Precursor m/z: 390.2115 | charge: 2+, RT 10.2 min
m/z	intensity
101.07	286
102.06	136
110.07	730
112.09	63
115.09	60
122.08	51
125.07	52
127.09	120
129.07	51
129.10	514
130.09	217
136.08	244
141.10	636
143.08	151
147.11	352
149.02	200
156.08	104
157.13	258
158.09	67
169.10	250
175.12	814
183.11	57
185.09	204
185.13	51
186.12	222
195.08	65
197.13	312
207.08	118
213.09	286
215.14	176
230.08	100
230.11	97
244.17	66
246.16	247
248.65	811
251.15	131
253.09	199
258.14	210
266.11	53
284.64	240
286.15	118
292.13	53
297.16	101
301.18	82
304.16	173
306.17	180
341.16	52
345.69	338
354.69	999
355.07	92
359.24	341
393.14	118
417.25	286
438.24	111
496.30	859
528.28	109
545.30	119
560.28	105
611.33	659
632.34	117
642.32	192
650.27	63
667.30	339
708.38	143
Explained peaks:
- 110.07: imm(H)
- 112.09: imm(R-NH3)
- 141.10: a2
- 157.13: int(LA-CO)
- 158.09: y1-NH3
- 169.10: b2
- 175.12: y1
- 185.09: int(PD-CO)
- 185.13: int(LA)
- 213.09: int(PD)
- 246.16: y2
- 248.65: y4 2+
- 251.15: int(HL)
- 253.09: int(DH)
- 266.11: b3-H2O
- 297.16: y5-H2O 2+
- 306.17: y5 2+
- 345.69: y6-H2O 2+
- 354.69: y6 2+
- 359.24: y3
- 496.30: y4
- 611.33: y5
- 708.38: y6
Proposed peptide: APDHLAR [confident]
Molecular formula: C33H54N12O10; Calculated monoisotopic mass: 778.4086 Da; Error: -0.2 ppm; Explained intensity: 57%; Cleavages seen: 6 of 6; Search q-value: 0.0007; Protein's organism: Oryza sativa; Measured neutral mass: 778.408 Da; Order not shown by the fragments: none

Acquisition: The specimen is from Oryza sativa. The study identifies proteins that bind the rice protein MHZ9 by immunoprecipitation and mass spectrometry. Ethylene-treated etiolated seedlings expressing GFP-MHZ9 were to be compared with wild-type seedlings as negative control. The sample: material: etiolated seedlings; treatment: ethylene; dose: 10 μL/L; time: 8 h ethylene, 2-day-old seedlings; extract: GFP-Trap immunoprecipitation. Digestion enzyme: trypsin. These spectra were measured on Q Exactive.